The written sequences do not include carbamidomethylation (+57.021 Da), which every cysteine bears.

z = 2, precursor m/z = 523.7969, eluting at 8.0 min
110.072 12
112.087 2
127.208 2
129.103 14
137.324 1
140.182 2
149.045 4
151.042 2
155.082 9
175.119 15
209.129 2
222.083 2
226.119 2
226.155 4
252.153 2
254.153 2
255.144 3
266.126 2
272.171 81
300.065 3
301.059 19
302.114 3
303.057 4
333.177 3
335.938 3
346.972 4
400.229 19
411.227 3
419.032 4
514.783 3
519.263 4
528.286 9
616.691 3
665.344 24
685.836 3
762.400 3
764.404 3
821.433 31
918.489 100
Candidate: KPGVHQPQR, secure, 98%
PTMs: none; Mass error: +1.1 ppm; Bond coverage: 7 of 8; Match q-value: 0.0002; Protein match: T-complex protein 1 subunit beta (409809, A0A7M7R5N3); Protein positions: 222-230; Neutral mass: 1045.579 Da; Residues whose order the peaks leave open: P7-Q8
Explained peaks:
* 918.489 = y8
* 821.433 = y7
* 665.344 = y5
* 400.229 = y3
* 175.119 = y1
* 110.072 = imm(H)
* 528.286 = y4
* 155.082 = internal PG
* 519.263 = internal PGVHQ
* 226.155 = b2
* 764.404 = y6
* 333.177 = y5²⁺
* 411.227 = y7²⁺
* 514.783 = parent-H2O²⁺
* 226.119 = internal QP
* 112.087 = imm(R-NH3)
* 209.129 = b2-NH3
* 266.126 = internal HQ

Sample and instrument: Origin (species): Apis mellifera. Nurse bee antennae homogenized in liquid nitrogen, urea/thiourea/CHAPS lysis, trypsin digestion, high pH reversed-phase fractionation into 7 fractions; nano-LC-MS/MS on Q Exactive HF with EASY-nLC 1200; label-free quantification in PEAKS. Peptides were produced with trypsin as the protease.